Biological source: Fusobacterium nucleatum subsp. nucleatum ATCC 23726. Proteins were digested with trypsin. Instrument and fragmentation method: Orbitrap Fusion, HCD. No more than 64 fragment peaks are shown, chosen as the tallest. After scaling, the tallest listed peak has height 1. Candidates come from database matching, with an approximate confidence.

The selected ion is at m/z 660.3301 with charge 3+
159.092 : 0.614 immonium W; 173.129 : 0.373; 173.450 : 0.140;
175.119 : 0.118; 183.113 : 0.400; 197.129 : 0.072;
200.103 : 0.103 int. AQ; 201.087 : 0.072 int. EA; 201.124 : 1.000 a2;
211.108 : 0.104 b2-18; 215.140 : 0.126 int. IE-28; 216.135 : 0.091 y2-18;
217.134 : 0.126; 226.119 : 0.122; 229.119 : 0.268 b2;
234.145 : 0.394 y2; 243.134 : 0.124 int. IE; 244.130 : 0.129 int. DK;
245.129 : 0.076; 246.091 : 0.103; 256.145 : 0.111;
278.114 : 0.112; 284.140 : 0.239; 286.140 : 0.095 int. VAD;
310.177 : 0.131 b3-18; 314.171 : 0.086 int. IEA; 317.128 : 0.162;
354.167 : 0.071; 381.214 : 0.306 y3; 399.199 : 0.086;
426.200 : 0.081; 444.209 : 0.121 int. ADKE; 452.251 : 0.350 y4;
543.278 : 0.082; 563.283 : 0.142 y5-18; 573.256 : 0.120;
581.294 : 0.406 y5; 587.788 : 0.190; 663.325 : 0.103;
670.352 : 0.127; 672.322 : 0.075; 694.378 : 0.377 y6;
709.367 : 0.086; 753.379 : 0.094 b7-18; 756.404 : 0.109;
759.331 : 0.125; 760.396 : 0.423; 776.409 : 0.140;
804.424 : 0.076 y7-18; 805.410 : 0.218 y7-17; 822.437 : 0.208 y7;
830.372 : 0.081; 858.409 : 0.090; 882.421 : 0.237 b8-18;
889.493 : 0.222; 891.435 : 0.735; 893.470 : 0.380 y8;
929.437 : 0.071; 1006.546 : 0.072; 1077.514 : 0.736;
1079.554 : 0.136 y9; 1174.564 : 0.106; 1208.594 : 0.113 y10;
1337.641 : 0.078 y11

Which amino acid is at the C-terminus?
That is lysine (K).

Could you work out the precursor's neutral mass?
1977.968 Da, found by subtracting 1.00728 from the m/z and multiplying the difference by 3.

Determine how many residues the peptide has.
Its length is 17 residues.

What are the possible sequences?
EVVADKEEWAQIEAFSK
Reliability: 0.99
Not ruled out: none in contention

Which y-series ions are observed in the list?
y2, y3, y4, y5, y6, y7, y8, y9, y10 and y11.

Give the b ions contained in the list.
b2.

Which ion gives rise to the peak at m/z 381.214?
The peak at m/z 381.214 is the ion y3, which here means the last 3 residues (FSK), charge 1+.

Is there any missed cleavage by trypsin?
The enzyme failed to cut after K6, giving a count of 1.